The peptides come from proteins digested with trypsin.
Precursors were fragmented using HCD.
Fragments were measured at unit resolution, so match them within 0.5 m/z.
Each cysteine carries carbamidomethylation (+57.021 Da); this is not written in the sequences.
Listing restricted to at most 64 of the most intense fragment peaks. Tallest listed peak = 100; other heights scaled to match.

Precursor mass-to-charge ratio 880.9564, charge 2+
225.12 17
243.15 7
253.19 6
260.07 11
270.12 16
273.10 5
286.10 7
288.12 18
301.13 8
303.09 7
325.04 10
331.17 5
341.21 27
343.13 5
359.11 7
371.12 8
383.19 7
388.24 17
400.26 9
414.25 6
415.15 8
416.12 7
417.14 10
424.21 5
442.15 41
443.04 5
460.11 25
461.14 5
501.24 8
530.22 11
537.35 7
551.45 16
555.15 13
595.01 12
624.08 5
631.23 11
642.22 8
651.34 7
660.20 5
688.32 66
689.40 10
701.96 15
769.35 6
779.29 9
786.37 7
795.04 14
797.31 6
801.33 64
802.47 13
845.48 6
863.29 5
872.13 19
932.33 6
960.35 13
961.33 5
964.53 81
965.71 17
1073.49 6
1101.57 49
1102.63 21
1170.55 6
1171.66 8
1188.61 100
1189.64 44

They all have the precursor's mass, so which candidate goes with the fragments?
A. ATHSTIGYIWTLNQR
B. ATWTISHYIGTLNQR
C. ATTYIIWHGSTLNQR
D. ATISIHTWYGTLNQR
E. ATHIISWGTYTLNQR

B

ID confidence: very high, 99%
What each peak is: 303.09 [y2], 417.14 [y3], 530.22 [y4], 631.23 [y5], 688.32 [y6], 801.33 [y7], 964.53 [y8], 1101.57 [y9], 551.45 [y9++], 1188.61 [y10], 595.01 [y10++], 651.34 [y11++], 701.96 [y12++], 795.04 [y13++], 845.48 [y14++], 359.11 [b3], 460.11 [b4], 660.20 [b6], 797.31 [b7], 960.35 [b8], 1073.49 [b9], 286.10 [y2-NH3], 400.26 [y3-NH3], 1170.55 [y10-H2O], 1171.66 [y10-NH3], 341.21 [b3-H2O], 442.15 [b4-H2O], 555.15 [b5-H2O], 642.22 [b6-H2O], 779.29 [b7-H2O], 331.17 [a3], 769.35 [a7], 932.33 [a8], 872.13 [prec-H2O++], 443.04 [b4-H2O M+1], 461.14 [b4 M+1], 689.40 [y6 M+1], 802.47 [y7 M+1], 961.33 [b8 M+1], 965.71 [y8 M+1], 1102.63 [y9 M+1], 1189.64 [y10 M+1]